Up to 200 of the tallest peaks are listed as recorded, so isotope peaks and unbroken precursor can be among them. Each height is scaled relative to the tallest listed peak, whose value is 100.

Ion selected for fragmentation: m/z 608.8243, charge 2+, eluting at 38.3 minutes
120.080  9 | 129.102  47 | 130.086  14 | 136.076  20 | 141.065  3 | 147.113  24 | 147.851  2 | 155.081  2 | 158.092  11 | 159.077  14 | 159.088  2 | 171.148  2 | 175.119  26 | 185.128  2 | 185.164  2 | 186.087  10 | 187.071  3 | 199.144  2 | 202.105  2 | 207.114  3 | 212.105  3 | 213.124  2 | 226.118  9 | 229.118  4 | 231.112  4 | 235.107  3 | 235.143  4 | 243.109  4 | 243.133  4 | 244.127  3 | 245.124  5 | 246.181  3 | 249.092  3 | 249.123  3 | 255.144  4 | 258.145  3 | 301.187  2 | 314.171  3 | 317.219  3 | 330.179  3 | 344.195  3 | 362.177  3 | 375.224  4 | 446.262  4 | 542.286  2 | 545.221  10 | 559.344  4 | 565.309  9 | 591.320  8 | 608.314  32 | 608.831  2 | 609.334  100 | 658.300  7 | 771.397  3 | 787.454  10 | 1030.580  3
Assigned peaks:
ion	m/z
y1-H2O	129.102
y1-NH3	130.086
y1	147.113
a2	159.077
b2	187.071
y2	246.181
internal IEA	314.171
y3	317.219
y4	446.262
b5	545.221
y5	559.344
b6	658.300
b7	771.397
y7	787.454
y9	1030.580
First choice: DADKDIIEAVK
Probability correct: 99%
Theoretical neutral mass: 1215.6347 Da; Share of listed intensity explained: 32%; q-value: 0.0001; Observed mass: 1215.634 Da; Stretches of unproven order: D1-A2, D3-K4

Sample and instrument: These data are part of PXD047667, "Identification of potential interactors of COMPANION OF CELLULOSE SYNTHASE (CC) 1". This sample is of Arabidopsis thaliana origin. Proteolytic enzyme: trypsin. Fragmentation was carried out by HCD, with Q Exactive HF as the instrument.